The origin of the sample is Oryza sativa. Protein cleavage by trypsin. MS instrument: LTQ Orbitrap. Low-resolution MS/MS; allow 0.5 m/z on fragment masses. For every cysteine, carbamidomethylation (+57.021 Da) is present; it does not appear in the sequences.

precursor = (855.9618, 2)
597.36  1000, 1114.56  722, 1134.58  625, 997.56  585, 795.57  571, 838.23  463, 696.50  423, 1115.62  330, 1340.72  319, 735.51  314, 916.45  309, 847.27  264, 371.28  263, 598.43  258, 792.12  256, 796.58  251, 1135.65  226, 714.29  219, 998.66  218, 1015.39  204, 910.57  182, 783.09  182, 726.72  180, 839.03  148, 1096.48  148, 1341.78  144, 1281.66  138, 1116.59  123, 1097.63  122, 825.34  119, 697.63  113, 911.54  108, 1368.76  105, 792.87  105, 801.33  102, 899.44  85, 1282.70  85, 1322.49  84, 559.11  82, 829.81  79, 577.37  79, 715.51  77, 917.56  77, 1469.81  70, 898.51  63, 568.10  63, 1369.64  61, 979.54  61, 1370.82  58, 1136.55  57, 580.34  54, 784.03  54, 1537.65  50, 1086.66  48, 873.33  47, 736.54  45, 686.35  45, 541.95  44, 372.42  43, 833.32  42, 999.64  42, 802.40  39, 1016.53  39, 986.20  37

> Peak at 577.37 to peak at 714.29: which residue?
Taking the difference yields 136.92, in agreement with histidine (H), residue mass 137.06.

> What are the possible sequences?
1. KLTSFHSDVVPEPVR: 99%

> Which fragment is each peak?
y(3): 371.28
y(3) isotope: 372.42
y(10)^2+: 568.10
b(5): 577.37
y(5)-NH3: 580.34
y(5): 597.36
y(5) isotope: 598.43
a(6): 686.35
y(6): 696.50
y(6) isotope: 697.63
b(6): 714.29
y(13)^2+: 735.51
y(14)-H2O^2+: 783.09
y(14)^2+: 792.12
y(7): 795.57
y(7) isotope: 796.58
b(7): 801.33
b(7) isotope: 802.40
precursor-H2O^2+: 847.27
b(8)-H2O: 898.51
b(8)-NH3: 899.44
y(8): 910.57
y(8) isotope: 911.54
b(8): 916.45
b(8) isotope: 917.56
y(9)-H2O: 979.54
y(9): 997.56
y(9) isotope: 998.66
b(9): 1015.39
b(9) isotope: 1016.53
a(10): 1086.66
b(10): 1114.56
b(10) isotope: 1115.62
y(10): 1134.58
y(10) isotope: 1135.65
y(11): 1281.66
y(11) isotope: 1282.70
b(12): 1340.72
b(12) isotope: 1341.78
y(12): 1368.76
y(12) isotope: 1369.64
y(13): 1469.81